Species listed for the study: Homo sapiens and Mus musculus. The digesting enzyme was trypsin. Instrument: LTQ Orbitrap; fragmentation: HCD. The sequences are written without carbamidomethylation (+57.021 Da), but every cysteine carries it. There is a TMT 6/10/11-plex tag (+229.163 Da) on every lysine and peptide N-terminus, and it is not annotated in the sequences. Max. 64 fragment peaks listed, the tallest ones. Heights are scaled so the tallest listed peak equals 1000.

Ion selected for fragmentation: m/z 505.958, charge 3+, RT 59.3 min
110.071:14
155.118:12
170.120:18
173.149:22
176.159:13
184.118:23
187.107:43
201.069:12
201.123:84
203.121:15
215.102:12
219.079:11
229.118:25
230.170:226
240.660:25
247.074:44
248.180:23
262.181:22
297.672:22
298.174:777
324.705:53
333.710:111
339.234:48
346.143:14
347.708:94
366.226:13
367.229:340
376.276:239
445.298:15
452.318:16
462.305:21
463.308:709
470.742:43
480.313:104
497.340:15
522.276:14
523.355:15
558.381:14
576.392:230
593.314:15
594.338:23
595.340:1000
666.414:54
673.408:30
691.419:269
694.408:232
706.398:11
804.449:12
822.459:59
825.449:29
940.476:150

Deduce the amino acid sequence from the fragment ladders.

Precursor neutral mass is 1514.852 Da (m/z 505.958, charge state 3+).

Starting from water plus a proton (19.018), the y series reads from the C-terminus:
y1 376.276: +357.258 = K(+229.16)
y2 463.308: +87.032 = S
y3 576.392: +113.084 = L/I
y4 691.419: +115.027 = D
y5 822.459: +131.040 = M
From the final y ion to the full peptide (MH+): 693.40 = a gap, left open

b ladder as read from the N-terminus, with a proton (1.007) as the base:
b1 367.229: +366.222 = H with the terminal +229.16
b2 480.313: +113.084 = L/I
b3 595.340: +115.027 = D
b4 694.408: +99.068 = V
b5 825.449: +131.041 = M
b6 940.476: +115.027 = D
From the final b ion to the full peptide (MH+, water subtracted): 557.37 = a gap, left open

Peptide: HLDVMDLSK | calculated mass: 1514.853 Da. The ladders do not distinguish L from I.

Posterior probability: 0.99
Peak assignments: 376.276: y1, 463.308: y2, 576.392: y3, 691.419: y4, 822.459: y5, 367.229: b1, 184.118: b1++, 480.313: b2, 240.660: b2++, 595.340: b3, 298.174: b3++, 694.408: b4, 347.708: b4++, 825.449: b5, 940.476: b6, 470.742: b6++, 445.298: y2-H2O, 558.381: y3-H2O, 673.408: y4-H2O, 804.449: y5-H2O, 462.305: b2-H2O, 339.234: a1, 452.318: a2, 666.414: a4, 187.107: int. DV-CO, 201.123: int. LS, 215.102: int. DV, 219.079: int. MD-CO, 229.118: int. LD, 247.074: int. MD, 346.143: int. DVM, 110.071: Imm-H, 230.170: intact tag